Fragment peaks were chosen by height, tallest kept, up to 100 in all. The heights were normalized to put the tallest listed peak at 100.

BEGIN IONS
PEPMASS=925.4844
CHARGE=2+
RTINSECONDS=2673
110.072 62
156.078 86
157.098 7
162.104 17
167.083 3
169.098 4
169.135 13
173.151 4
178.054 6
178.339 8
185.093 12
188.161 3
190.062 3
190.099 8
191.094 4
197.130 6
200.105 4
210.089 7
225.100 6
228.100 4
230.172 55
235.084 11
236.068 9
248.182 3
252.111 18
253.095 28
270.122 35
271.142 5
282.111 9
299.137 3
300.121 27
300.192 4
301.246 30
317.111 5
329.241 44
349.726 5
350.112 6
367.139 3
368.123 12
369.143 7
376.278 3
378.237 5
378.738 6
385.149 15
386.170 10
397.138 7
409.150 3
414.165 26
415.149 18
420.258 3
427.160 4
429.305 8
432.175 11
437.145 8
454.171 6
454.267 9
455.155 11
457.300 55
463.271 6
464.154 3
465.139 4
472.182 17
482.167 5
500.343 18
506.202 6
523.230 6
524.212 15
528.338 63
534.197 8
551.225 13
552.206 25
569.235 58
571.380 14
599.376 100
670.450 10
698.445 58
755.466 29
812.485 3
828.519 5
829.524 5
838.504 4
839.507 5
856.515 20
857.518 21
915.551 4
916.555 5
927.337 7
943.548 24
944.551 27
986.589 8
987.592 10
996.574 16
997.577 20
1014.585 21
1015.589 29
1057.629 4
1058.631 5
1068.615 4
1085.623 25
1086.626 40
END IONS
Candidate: (tmt)-VQAAVGTSAAPVPSDNH, very strong, 99%
Elemental formula: C76[13C]4H129N22[15N]O27; Calculated monoisotopic mass: 1848.9533 Da; Explained intensity: 76%; Taxon: Homo sapiens; Observed mass: 1848.954 Da; Order taken from the database: P11-V12
Ion assignments:
m/z 110.072: imm(H)
m/z 156.078: y1
m/z 157.098: VG internal
m/z 167.083: PS-H2O internal
m/z 169.098: AP internal
m/z 169.135: PV-CO internal
m/z 185.093: PS internal
m/z 197.130: PV internal
m/z 200.105: QA internal
m/z 230.172: whole tag
m/z 252.111: y2-H2O
m/z 253.095: y2-NH3
m/z 270.122: y2
m/z 271.142: QAA internal
m/z 282.111: PSD-H2O internal
m/z 300.121: PSD internal
m/z 301.246: a1
m/z 317.111: SDN internal
m/z 329.241: b1
m/z 367.139: y3-H2O
m/z 368.123: y3-NH3
m/z 385.149: y3
m/z 414.165: PSDN internal
m/z 429.305: a2
m/z 454.171: y4-H2O
m/z 455.155: y4-NH3
m/z 457.300: b2
m/z 472.182: y4
m/z 500.343: a3
m/z 528.338: b3
m/z 551.225: y5-H2O
m/z 552.206: y5-NH3
m/z 569.235: y5
m/z 571.380: a4
m/z 599.376: b4
m/z 670.450: a5
m/z 698.445: b5
m/z 755.466: b6
m/z 828.519: a7
m/z 829.524: a7 isotope
m/z 838.504: b7-H2O
m/z 856.515: b7
m/z 857.518: b7 isotope
m/z 915.551: a8
m/z 943.548: b8
m/z 944.551: b8 isotope
m/z 986.589: a9
m/z 987.592: a9 isotope
m/z 996.574: b9-H2O
m/z 1014.585: b9
m/z 1057.629: a10
m/z 1085.623: b10

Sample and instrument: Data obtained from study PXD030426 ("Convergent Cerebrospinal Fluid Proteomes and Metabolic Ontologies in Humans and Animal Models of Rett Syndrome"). Organisms in this study: Homo sapiens and Rattus norvegicus. Enzymatic digestion was performed using trypsin. Recorded with HCD fragmentation (instrument: Orbitrap Fusion Lumos).